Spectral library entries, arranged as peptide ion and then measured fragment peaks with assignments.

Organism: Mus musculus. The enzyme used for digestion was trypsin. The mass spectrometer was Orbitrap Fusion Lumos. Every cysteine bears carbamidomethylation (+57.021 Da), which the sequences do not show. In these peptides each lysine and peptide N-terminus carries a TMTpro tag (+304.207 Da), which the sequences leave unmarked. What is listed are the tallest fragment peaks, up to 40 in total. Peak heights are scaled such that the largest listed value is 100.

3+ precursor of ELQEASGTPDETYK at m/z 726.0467
110.071 28
120.080 12
136.075 21 <Y immonium>
175.118 42
181.587 18
185.092 12
213.086 24
226.118 9
230.113 8
230.170 52
232.176 18
305.214 40 <cleaved tag>
323.224 28
342.129 8 <int. PDE>
362.235 8
388.287 21
418.297 10
434.256 46 <b1>
451.319 100 <y1>
505.293 8
538.351 9
547.340 20 <b2>
548.372 8
564.403 10
585.263 8
604.362 10
613.256 9
614.383 32 <y2>
675.398 37 <b3>
715.429 12 <y3>
804.441 26 <b4>
844.471 10 <y4>
875.476 16 <b5>
1056.549 13 <y6>
1266.597 10
1295.589 39
1295.680 10
1868.000 9
2019.118 27
2176.254 18
Chance of being right: 0.99

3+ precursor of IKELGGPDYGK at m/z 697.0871
110.071 25
120.081 11
136.075 14 <Y immonium>
159.091 13
175.119 24
185.164 11
230.170 53
232.176 18
288.203 12
305.214 56 <cleaved tag>
321.209 10
323.224 28
388.287 25
390.303 23 <a1>
418.298 45 <b1>
434.256 23
451.319 67 <y1>
508.340 24 <y2>
547.340 33
581.359 13
604.361 15
671.403 29 <y3>
701.414 26 <b8-NH3++>
751.398 19
786.432 9 <y4>
850.599 9 <b2>
883.481 14 <y5>
940.502 11 <y6>
951.645 10 <a3>
979.642 14 <b3>
997.523 21 <y7>
1092.728 12 <b4>
1110.604 10 <y8>
1237.665 100
1260.719 21
1418.846 10 <b8>
1768.969 24
1774.985 35
1929.106 18
1933.120 15
Chance of being right: 0.99

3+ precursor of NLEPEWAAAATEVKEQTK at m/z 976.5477
159.091 18 <W immonium>
181.586 7
199.107 7 <int. EP-CO>
227.102 11 <int. EP>
230.170 20
232.176 17
305.214 24 <cleaved tag>
323.224 6
361.219 7
376.251 9
388.288 14
391.262 5 <a1>
413.181 8 <int. PEW>
419.257 42 <b1>
434.256 8
451.319 26 <y1>
484.220 10 <int. PEWA>
504.346 12 <a2>
532.341 30 <b2>
552.367 13 <y2>
633.389 16 <a3>
661.384 100 <b3>
680.426 8 <y3>
809.468 13 <y4>
859.484 5 <a5>
887.478 38 <b5>
894.400 11
1045.561 4 <a6>
1073.556 10 <b6>
1081.638 6
1136.524 8
1144.592 16 <b7>
1180.702 6
1215.632 8 <b8>
1241.767 7 <y5>
1410.794 7
1570.927 4 <y8>
1795.901 8
2267.245 7 <y15>
2767.489 9
Chance of being right: 0.99